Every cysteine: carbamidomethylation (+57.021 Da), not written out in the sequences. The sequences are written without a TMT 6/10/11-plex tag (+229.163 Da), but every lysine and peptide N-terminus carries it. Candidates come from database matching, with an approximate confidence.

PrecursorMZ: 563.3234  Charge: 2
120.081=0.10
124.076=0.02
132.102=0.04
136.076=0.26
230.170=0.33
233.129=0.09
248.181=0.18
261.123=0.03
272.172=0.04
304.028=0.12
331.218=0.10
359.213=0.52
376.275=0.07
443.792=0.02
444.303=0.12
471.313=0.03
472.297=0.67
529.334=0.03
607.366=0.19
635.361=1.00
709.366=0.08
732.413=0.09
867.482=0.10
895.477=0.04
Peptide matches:
  EIYPYVI (very strong)
PTMs: only the fixed ones; Molecular formula: C53[13C]4H85N8[15N]O14; Matched intensity: 84%; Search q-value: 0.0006; Source protein: Cytochrome c oxidase subunit 5A, mitochondrial (Cox5a, P12787); Protein positions: 117-123; Precursor neutral mass: 1124.632 Da
Identified fragments: 132.102 is y1 | 359.213 is b1 | 472.297 is b2 | 635.361 is b3 | 732.413 is b4 | 895.477 is b5 | 331.218 is a1 | 444.303 is a2 | 607.366 is a3 | 867.482 is a5 | 233.129 is internal-YP-CO | 261.123 is internal-YP | 136.076 is immonium Y | 230.170 is tag ion

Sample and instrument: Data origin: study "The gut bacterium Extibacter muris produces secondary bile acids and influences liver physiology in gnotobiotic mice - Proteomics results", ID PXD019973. Sample from Mus musculus. Sample details: material: liver. The sample was digested using trypsin. For these measurements the instrument was Q Exactive HF.